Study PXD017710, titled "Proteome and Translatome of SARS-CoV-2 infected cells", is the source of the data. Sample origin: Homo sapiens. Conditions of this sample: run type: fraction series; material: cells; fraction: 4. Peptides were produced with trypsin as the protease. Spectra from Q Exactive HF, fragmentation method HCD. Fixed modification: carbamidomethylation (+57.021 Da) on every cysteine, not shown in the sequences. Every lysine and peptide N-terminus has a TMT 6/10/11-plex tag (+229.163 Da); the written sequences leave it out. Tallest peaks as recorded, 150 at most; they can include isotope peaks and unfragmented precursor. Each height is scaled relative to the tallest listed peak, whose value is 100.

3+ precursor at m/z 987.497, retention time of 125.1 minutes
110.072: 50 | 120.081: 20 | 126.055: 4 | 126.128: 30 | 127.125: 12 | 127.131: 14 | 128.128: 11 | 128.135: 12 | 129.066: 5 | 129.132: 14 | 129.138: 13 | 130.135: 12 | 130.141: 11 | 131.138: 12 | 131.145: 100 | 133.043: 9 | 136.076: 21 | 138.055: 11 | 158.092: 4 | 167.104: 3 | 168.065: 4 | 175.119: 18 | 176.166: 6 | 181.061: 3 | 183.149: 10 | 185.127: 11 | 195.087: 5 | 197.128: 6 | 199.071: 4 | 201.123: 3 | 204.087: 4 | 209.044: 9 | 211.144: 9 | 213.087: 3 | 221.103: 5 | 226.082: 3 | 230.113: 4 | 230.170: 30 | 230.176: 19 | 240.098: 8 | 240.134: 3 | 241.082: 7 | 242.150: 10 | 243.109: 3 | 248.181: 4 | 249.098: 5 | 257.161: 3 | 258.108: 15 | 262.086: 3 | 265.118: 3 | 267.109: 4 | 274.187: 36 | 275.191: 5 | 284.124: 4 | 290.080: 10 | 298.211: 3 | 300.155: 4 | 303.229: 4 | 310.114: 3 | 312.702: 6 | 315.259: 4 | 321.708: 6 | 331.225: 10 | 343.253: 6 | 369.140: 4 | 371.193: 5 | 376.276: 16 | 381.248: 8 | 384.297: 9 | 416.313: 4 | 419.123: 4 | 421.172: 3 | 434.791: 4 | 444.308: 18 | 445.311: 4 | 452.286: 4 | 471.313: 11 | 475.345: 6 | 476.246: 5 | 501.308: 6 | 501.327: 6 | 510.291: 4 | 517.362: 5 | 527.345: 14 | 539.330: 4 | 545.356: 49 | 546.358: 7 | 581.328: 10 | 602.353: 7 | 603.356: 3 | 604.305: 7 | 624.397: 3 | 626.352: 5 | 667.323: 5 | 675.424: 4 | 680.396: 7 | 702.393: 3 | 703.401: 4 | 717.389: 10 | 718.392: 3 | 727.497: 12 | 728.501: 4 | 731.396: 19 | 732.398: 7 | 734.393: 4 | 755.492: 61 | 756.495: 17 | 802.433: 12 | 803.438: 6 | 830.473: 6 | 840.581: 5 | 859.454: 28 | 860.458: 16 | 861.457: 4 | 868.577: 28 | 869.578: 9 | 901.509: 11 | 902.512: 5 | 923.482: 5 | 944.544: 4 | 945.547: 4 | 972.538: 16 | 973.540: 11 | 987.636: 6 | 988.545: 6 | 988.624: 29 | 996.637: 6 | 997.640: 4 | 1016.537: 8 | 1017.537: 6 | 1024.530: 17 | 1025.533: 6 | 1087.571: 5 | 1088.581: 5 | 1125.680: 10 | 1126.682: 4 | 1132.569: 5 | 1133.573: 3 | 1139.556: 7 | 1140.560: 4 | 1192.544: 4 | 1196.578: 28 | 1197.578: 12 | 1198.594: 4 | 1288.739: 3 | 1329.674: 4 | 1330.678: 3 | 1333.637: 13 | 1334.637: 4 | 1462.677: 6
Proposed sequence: LQMEAGLCEEQLNQADALLQSDVR
P(correct): 0.99
Competing matches: none found
Modifications: only the fixed ones | Molecular formula: C120[13C]4H207N34[15N]O44S2 | Calculated monoisotopic mass: 2959.4582 Da | Intensity explained: 44% | Cleavages seen: 18 of 23 | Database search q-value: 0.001 | Protein: Plectin (PLEC, Q15149) | Position in protein: 538-561 | Protein's organism: Homo sapiens
Annotated peaks: 126.13 tag reporter | 127.13 tag reporter | 127.13 tag reporter | 128.13 tag reporter | 128.14 tag reporter | 129.13 tag reporter | 129.14 tag reporter | 130.14 tag reporter | 130.14 tag reporter | 131.14 tag reporter | 131.15 tag reporter | 133.04 immonium C(cam) | 158.09 y1-NH3 | 175.12 y1 | 230.11 y4-NH3²⁺ | 230.17 whole tag | 240.10 int EAG-H2O | 242.15 int AGL | 257.16 y2-NH3 | 258.11 int EAG | 274.19 y2 | 275.19 y2 M+1 | 298.21 int ALL | 300.16 int DAL | 315.26 a1 | 343.25 b1 | 371.19 int EQL | 419.12 int CEE | 471.31 b2 | 476.25 y4 | 602.35 b3 | 603.36 b3 M+1 | 604.31 y5 | 703.40 a4 | 717.39 y6 | 718.39 y6 M+1 | 731.40 b4 | 732.40 b4 M+1 | 802.43 b5 | 803.44 b5 M+1 | 830.47 y7 | 859.45 b6 | 860.46 b6 M+1 | 861.46 b6 M+2 | 901.51 y8 | 902.51 y8 M+1 | 944.54 a7 | 945.55 a7 M+1 | 972.54 b7 | 973.54 b7 M+1 | 1016.54 y9 | 1017.54 y9 M+1 | 1087.57 y10 | 1088.58 y10 M+1 | 1132.57 b8 | 1133.57 b8 M+1 | 1329.67 y12 | 1330.68 y12 M+1